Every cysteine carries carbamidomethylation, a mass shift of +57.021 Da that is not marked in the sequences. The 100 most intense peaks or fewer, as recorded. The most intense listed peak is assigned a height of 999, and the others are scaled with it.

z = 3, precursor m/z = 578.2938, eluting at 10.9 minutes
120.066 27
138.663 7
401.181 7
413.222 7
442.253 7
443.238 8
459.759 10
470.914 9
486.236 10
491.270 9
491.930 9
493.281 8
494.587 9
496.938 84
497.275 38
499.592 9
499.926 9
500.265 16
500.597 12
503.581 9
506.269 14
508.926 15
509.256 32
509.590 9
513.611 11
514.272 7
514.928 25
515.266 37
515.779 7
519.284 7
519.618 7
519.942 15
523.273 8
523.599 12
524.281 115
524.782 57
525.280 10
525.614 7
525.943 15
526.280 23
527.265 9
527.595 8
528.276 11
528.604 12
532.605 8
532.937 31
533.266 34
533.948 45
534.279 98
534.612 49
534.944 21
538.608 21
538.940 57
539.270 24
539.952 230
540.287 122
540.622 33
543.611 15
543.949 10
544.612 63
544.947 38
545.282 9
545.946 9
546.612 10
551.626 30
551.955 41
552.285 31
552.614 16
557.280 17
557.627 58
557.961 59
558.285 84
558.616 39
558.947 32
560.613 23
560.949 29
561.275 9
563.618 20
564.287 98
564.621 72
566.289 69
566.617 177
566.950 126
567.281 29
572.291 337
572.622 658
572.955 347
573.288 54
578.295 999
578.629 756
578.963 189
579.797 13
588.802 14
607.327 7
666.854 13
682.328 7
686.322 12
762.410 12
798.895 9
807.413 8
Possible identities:
- DERREERKRASEAT 90%
Modified residues: none | Calculated mass: 1731.8612 Da | Precursor mass error: -1.0 ppm | Intensity explained: 67% | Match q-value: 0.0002
Identified fragments:
y1: 120.066
y7: 762.410
y8++: 459.759
y9++: 524.281
y10++: 588.802
y11++: 666.854
y12+++: 496.938
y13+++: 539.952
b3: 401.181
b4: 557.280
b5: 686.322
b7++: 486.236
b13++: 807.413
b13-NH3++: 798.895
precursor-H2O+++: 572.291
precursor-NH3+++: 572.622
precursor+++: 578.295
int. ERR: 442.253
y12+++ 13C: 497.275
y9++ 13C: 524.782
y9++ 13C2: 525.280
y13+++ 13C: 540.287
y13+++ 13C2: 540.622
precursor-NH3+++ 13C: 572.955
precursor-NH3+++ 13C2: 573.288
precursor+++ 13C: 578.629
precursor+++ 13C2: 578.963

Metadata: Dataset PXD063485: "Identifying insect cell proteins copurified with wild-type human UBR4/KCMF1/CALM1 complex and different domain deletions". organism=Trichoplusia ni. The sample: strain: High Five cells; material: purified recombinant human UBR4/KCMF1/CALM1 complex with copurified insect proteins; extract: HisTrap affinity and size-exclusion purification. The sample was digested using Asp-N. Spectra were recorded on Orbitrap Exploris 480 using HCD fragmentation.